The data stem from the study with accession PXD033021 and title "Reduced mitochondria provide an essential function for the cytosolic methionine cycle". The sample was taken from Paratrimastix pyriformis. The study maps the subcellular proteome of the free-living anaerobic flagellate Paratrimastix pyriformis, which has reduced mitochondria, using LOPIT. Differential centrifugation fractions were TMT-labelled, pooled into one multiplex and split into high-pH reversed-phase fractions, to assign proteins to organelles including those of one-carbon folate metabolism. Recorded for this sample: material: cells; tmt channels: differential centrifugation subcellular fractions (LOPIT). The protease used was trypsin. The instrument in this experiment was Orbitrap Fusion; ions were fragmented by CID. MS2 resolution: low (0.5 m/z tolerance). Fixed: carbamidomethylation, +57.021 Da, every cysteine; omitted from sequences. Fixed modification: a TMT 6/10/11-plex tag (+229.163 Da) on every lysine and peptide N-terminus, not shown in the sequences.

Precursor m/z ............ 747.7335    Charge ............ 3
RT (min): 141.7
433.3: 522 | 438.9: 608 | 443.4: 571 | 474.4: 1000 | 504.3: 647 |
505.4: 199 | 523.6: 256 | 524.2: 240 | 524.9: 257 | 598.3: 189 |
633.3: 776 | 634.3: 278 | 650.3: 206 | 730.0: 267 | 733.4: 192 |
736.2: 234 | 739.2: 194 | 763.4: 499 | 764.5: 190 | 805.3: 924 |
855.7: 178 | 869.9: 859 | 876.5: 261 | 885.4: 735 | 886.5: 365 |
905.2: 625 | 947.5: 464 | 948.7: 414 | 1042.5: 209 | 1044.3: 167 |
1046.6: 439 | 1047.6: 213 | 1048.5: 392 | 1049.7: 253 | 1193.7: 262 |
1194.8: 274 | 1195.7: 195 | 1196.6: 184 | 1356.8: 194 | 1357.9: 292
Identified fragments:
433.3,y2
438.9,b6 2+
443.4,y6 2+
504.3,y3
505.4,y3 isotope
523.6,b8 2+
524.9,y7 2+
598.3,y8 2+
633.3,y4
634.3,y4 isotope
650.3,b4
763.4,b5
764.5,b5 isotope
805.3,b12 2+
869.9,b13 2+
876.5,b6
885.4,y6
886.5,y6 isotope
905.2,b14 2+
947.5,b7
1046.6,b8
1047.6,b8 isotope
1048.5,y7
1193.7,b9
1356.8,b10
Match: TMGMIIAVFYHDEAGK, 0.99
Elemental formula: C96[13C]8H163N21[15N]2O27S2 | Calculated mass: 2240.1739 Da | Precursor error: +2.1 ppm | Bonds covered: 10 of 15 | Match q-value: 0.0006 | Protein match: Translocon-associated protein TRAP alpha subunit (PAPYR_4285, A0ABQ8UK14) | Position in protein: 123-138 | Organism: Paratrimastix pyriformis | Measured neutral mass: 2240.179 Da | Residues the ladder does not order: T1-M4, H11-D12, G15-K16